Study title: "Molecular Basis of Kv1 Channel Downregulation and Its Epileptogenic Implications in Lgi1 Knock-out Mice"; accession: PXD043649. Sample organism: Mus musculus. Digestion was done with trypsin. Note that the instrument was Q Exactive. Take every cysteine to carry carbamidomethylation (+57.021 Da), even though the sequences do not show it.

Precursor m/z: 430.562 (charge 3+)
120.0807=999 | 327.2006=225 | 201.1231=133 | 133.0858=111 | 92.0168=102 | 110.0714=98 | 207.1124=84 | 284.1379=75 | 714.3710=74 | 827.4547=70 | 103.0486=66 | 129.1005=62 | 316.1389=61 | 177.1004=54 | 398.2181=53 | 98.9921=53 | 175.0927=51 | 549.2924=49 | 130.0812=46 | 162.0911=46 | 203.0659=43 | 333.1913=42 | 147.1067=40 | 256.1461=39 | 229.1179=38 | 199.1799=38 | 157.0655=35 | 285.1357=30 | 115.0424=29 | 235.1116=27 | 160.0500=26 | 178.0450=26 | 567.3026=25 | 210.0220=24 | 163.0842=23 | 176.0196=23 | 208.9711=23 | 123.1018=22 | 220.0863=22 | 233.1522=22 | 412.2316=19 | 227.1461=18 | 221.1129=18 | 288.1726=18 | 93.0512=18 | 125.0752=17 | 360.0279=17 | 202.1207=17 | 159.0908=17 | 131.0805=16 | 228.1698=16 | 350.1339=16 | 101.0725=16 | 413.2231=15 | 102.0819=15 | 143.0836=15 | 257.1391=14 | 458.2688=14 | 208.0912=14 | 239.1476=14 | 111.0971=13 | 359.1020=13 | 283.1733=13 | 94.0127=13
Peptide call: FSDIIFHPWK
Estimated probability: 0.99
Elemental formula: C65H88N14O14
Calculated monoisotopic mass: 1288.6604 Da
Explained intensity: 57%
Bonds covered: 5 of 9
Protein's organism: Mus musculus
Order not shown by the fragments: F1-D3, H7-P8, W9-K10
Assignments:
120.0807=999 imm(F) | 327.2006=225 none | 201.1231=133 internal-DI-CO | 133.0858=111 none | 92.0168=102 none | 110.0714=98 imm(H) | 207.1124=84 a2 | 284.1379=75 internal-PW | 714.3710=74 y5 | 827.4547=70 y6 | 103.0486=66 none | 129.1005=62 y1-H2O | 316.1389=61 none | 177.1004=54 none | 398.2181=53 internal-IFH | 98.9921=53 none | 175.0927=51 none | 549.2924=49 y4-H2O | 130.0812=46 none | 162.0911=46 none | 203.0659=43 internal-SD | 333.1913=42 y2 | 147.1067=40 none | 256.1461=39 internal-PW-CO | 229.1179=38 internal-DI | 199.1799=38 none | 157.0655=35 none | 285.1357=30 internal-FH | 115.0424=29 none | 235.1116=27 none | 160.0500=26 none | 178.0450=26 none | 567.3026=25 y4 | 210.0220=24 none | 163.0842=23 none | 176.0196=23 none | 208.9711=23 none | 123.1018=22 none | 220.0863=22 none | 233.1522=22 none | 412.2316=19 y3-H2O | 227.1461=18 none | 221.1129=18 none | 288.1726=18 none | 93.0512=18 none | 125.0752=17 none | 360.0279=17 none | 202.1207=17 none | 159.0908=17 imm(W) | 131.0805=16 none | 228.1698=16 none | 350.1339=16 b3 | 101.0725=16 none | 413.2231=15 none | 102.0819=15 none | 143.0836=15 none | 257.1391=14 internal-FH-CO | 458.2688=14 none | 208.0912=14 none | 239.1476=14 none | 111.0971=13 none | 359.1020=13 none | 283.1733=13 none | 94.0127=13 none